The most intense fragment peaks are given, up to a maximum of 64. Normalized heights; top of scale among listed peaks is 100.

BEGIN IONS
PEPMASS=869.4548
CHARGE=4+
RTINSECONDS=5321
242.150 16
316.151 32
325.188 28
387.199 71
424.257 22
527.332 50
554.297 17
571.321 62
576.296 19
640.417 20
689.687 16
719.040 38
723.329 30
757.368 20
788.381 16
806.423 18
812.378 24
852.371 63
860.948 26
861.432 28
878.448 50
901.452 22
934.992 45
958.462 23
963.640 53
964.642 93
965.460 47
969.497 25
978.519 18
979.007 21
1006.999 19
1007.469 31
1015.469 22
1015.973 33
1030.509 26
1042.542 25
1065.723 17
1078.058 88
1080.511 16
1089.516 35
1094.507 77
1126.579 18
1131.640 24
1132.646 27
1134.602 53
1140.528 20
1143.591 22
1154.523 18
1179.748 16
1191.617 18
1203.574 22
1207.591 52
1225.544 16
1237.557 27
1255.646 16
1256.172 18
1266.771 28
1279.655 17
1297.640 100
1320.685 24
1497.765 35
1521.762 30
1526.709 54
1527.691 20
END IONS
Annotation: y5 = 576.296, y6 = 723.329, y7 = 852.371, y8 = 965.460, y9 = 1094.507, y10 = 1207.591, y11 = 1320.685, b14^2 = 806.423, b16^2 = 878.448, b17^2 = 934.992, b18^2 = 978.519, b19^2 = 1042.542, b20^2 = 1078.058, b20^3 = 719.040, b21^2 = 1134.602, b23^2 = 1255.646, y7-CH4SO = 788.381, y9-CH4SO = 1030.509, y10-CH4SO = 1143.591, b18-H2O^2 = 969.497, internal SDL = 316.151
Sequences that fit:
1. KIVKPNGEKPDEFESGISQALLELEM[Oxidation]NSDLK 90%
PTMs: oxidation on M26
Formula: C151H248N38O53S
Monoisotopic mass: 3473.7600 Da
Intensity explained: 38%
Bond coverage: 12 of 30
Observed mass: 3473.790 Da
Stretches of unproven order: K1-E14, S15-G16, N27-K31

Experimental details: Organism of origin: Homo sapiens. Digested with trypsin. These are HCD spectra acquired on Q Exactive HF.